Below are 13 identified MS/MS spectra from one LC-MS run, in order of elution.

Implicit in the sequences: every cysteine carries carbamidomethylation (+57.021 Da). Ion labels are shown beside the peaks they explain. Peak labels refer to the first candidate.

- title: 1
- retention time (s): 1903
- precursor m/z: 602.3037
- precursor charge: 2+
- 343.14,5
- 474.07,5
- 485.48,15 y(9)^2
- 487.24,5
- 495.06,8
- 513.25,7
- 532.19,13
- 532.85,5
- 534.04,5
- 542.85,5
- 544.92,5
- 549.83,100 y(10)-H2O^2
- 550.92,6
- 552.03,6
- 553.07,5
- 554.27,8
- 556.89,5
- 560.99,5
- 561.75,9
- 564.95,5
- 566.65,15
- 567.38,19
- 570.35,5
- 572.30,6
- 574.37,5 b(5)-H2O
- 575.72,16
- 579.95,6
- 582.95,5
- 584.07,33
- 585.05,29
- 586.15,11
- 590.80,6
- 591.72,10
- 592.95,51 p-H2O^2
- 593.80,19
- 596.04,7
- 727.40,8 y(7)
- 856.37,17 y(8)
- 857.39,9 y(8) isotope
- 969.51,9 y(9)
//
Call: SFIEDSHAGIK 90%
PTMs: none; Theoretical neutral mass: 1202.5932 Da

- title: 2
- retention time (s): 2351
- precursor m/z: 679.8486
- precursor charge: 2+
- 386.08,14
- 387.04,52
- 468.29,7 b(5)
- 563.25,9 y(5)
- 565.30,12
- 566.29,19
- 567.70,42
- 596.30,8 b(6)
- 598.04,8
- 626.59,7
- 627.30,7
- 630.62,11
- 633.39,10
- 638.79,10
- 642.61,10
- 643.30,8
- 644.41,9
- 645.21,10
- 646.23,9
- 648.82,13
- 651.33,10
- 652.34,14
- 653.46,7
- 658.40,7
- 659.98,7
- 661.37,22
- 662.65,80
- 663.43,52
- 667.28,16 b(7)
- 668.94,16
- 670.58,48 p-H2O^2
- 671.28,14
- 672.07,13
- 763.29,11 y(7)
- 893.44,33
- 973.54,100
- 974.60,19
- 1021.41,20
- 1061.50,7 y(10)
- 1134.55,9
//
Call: ILAGLQAEGDESR 90%
PTMs: none; Theoretical neutral mass: 1357.6838 Da

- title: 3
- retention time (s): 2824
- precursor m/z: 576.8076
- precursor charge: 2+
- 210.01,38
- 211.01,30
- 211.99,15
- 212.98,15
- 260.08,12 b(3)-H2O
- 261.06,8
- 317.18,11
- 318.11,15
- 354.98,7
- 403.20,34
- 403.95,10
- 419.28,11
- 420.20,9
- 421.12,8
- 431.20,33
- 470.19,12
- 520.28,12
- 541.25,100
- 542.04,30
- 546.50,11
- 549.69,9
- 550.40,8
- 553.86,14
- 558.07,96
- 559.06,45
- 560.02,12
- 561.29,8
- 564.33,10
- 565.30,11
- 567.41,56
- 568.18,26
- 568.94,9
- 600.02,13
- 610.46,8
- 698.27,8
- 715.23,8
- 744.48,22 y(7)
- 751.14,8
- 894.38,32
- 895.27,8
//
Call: YGGMGTLLVNK 90%
PTMs: none; Theoretical neutral mass: 1151.6009 Da

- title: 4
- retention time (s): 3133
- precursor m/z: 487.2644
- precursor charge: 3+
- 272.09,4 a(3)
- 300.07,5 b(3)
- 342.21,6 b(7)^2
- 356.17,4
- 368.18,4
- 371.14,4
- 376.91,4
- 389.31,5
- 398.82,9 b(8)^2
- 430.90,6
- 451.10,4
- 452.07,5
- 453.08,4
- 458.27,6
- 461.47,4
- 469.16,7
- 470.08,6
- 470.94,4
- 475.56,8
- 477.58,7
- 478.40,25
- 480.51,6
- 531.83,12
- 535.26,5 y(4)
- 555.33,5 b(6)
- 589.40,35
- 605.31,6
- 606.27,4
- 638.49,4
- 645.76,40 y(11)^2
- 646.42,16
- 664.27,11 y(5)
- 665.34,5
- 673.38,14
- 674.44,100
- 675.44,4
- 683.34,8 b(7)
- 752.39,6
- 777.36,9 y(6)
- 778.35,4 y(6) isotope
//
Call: VAEIAAQLEQYPK 99%
PTMs: none; Theoretical neutral mass: 1458.7718 Da

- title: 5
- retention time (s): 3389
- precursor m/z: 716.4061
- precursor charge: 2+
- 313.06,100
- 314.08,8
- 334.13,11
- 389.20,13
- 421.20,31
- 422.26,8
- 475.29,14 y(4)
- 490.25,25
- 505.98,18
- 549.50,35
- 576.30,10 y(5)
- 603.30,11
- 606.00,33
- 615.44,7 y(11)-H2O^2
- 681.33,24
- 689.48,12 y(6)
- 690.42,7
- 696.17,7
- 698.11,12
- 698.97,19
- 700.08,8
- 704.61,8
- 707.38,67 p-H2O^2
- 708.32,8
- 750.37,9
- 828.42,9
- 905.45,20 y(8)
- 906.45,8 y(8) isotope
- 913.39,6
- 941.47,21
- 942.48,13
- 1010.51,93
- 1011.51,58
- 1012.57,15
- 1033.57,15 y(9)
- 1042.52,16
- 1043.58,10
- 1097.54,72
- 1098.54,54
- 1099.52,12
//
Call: IATLQSEITSLQK 90%
PTMs: none; Theoretical neutral mass: 1430.7981 Da

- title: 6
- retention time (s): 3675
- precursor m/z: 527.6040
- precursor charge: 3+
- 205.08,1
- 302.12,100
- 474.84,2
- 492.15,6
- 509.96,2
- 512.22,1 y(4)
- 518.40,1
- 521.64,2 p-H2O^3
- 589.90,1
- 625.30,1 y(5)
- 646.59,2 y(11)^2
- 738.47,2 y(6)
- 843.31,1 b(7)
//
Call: CELDDPLILIHDK 90%
PTMs: only the fixed ones; Theoretical neutral mass: 1579.7916 Da

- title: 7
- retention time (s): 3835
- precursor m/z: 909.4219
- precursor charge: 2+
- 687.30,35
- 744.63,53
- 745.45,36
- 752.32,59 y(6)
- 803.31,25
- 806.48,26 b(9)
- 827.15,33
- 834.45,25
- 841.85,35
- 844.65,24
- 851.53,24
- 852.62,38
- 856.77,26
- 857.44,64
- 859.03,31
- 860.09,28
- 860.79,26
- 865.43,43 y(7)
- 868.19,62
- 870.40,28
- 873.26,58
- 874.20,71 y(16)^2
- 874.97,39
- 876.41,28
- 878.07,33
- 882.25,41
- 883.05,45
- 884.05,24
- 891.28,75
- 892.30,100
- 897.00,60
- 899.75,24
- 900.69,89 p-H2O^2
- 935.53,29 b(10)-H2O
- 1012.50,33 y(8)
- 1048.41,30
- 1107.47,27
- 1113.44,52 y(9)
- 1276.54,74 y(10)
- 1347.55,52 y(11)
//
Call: AGATGLAYTFLCDQDSK 90%
PTMs: only the fixed ones; Theoretical neutral mass: 1816.8302 Da

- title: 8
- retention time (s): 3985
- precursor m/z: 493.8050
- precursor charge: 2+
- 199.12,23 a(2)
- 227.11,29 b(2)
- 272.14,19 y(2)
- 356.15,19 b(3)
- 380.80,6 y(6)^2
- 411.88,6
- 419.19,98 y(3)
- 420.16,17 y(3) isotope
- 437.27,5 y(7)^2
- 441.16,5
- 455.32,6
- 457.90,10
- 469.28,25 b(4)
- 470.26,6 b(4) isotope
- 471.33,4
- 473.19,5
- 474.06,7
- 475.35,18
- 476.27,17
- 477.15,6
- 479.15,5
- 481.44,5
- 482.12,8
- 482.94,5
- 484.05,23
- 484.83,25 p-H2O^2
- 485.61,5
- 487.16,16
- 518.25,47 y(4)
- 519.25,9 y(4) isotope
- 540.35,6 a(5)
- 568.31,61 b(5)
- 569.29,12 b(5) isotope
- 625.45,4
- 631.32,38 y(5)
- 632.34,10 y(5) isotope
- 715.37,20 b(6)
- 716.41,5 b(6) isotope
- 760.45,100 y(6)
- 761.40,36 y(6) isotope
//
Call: LLELVFPR 99%
PTMs: none; Theoretical neutral mass: 985.5961 Da

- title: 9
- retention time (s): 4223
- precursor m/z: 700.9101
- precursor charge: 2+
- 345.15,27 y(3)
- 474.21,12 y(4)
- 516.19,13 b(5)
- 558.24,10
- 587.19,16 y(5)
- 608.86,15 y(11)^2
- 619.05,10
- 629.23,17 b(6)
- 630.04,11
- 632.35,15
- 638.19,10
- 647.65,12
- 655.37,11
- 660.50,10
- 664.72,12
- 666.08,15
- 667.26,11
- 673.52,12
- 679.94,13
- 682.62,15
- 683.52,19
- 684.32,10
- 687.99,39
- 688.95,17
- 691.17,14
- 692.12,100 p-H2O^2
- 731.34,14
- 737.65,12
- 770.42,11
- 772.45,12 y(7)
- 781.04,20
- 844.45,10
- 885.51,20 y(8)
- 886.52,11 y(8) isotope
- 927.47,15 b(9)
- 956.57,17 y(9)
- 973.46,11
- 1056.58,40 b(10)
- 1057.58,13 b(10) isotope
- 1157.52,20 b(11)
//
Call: ALFIALNAIETPK 99%
PTMs: none; Theoretical neutral mass: 1399.8075 Da

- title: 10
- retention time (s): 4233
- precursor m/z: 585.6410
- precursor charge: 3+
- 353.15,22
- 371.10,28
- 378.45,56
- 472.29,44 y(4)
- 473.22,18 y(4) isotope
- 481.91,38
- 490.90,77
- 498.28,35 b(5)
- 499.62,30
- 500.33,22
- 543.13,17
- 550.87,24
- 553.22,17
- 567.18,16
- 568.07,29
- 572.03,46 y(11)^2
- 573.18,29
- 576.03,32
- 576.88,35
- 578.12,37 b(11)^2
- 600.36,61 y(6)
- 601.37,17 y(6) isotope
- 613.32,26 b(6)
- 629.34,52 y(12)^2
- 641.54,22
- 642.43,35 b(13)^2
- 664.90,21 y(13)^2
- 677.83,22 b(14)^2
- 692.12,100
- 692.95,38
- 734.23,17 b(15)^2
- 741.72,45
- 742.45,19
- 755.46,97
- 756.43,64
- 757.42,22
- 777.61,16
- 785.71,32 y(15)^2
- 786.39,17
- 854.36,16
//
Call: AIELADPMENAGAALIR 90%
PTMs: none; Theoretical neutral mass: 1753.9033 Da

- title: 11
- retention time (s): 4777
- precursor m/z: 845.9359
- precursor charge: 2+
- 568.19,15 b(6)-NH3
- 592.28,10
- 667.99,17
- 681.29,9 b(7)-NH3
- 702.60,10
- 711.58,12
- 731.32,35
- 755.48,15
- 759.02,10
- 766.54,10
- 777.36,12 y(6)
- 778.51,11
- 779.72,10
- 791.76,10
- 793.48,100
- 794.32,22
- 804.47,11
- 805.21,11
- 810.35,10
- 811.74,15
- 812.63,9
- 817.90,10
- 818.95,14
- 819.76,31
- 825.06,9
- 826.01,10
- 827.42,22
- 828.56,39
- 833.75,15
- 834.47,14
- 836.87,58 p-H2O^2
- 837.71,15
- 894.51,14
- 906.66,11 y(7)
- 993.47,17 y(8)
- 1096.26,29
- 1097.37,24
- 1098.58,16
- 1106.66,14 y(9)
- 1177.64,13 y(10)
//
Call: QQADAALSEFLQEIK 90%
PTMs: none; Theoretical neutral mass: 1689.8574 Da

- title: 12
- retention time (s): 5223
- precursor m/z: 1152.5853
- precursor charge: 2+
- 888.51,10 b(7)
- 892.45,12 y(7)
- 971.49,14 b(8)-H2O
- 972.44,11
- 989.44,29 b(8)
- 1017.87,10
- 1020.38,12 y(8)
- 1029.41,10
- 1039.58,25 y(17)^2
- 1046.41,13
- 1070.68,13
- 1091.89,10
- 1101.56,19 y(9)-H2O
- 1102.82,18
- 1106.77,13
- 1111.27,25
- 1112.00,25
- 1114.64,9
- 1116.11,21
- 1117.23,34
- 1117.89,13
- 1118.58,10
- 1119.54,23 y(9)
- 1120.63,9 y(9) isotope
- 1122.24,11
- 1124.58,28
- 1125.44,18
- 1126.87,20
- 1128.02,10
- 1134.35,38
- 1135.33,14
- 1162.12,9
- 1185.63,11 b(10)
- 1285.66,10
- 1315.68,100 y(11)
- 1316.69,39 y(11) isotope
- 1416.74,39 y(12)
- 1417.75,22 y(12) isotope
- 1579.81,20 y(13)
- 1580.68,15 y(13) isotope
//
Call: IIYGDYYTPVVQFMLQPEK 90%
PTMs: none; Theoretical neutral mass: 2303.1548 Da

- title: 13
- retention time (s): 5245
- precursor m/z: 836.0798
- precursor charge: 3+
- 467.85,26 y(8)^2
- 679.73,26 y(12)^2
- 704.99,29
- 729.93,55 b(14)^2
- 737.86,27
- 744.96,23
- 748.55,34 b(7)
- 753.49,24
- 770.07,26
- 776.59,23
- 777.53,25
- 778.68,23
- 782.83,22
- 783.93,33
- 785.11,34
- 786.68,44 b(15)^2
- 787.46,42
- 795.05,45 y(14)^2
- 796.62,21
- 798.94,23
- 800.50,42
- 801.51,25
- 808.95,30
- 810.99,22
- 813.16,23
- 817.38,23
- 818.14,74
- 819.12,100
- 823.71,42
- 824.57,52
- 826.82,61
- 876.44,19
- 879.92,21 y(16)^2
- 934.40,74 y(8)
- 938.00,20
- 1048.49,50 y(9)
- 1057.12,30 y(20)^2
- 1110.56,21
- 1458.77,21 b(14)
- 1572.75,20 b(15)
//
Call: FVFPGSLGLDDPNVNPFVTDEAR 90%
PTMs: none; Theoretical neutral mass: 2505.2176 Da

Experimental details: Digestion protease: trypsin. The data were collected using CID fragmentation. Fragment masses are of low resolution, good to about 0.5 m/z.